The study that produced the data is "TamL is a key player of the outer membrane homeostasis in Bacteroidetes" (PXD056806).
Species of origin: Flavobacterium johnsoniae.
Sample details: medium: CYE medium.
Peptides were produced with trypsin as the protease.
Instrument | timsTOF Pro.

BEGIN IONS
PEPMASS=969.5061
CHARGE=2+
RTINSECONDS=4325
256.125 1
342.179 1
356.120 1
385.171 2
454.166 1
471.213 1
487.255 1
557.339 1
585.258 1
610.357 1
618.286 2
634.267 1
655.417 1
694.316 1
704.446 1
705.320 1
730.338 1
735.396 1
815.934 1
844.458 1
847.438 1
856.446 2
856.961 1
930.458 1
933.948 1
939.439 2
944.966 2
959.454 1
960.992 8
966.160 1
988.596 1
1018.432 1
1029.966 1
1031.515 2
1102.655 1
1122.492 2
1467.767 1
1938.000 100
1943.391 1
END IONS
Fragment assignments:
| m/z | ion |
|---|---|
| 988.596 | y9 |
| 1102.655 | y10 +N |
| 1467.767 | y13 +FSM |
| 471.213 | b4 |
| 618.286 | b5 +F |
| 705.320 | b6 +S |
| 1122.492 | b10 |
| 847.438 | y15-NH3²⁺ |
| 960.992 | p-NH3²⁺ |
| 1938.000 | p |
Likeliest peptide: NLDQFSMNTALSKDILK - very likely, 90%
Share of listed intensity explained: 75% | Backbone bonds with an ion: 6 of 16 | Organism: Flavobacterium johnsoniae | Measured neutral mass: 1936.998 Da